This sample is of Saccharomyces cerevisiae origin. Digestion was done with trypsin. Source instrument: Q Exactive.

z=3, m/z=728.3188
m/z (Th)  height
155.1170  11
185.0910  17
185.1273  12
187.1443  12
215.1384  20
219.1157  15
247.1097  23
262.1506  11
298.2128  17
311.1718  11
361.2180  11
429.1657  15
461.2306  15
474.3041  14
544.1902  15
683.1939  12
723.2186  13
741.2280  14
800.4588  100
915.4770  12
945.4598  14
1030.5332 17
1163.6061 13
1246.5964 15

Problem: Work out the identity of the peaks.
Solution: y2 (262.15), y3 (361.22), y4 (474.30), y7 (800.46), y8 (915.48), y9 (1030.53), y11 (1246.60), b2 (247.11), b6 (741.23), b6-H2O (723.22), a2 (219.12), internal PS (185.09), internal PSEDD (544.19)

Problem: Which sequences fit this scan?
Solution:
* M(+15.99)VC(+45.99)ETDVPSEDDPTQLVSR [90%]

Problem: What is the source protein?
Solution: DNA-directed RNA polymerase II subunit RPB1 (RPO21, P04050), residues 146 to 164.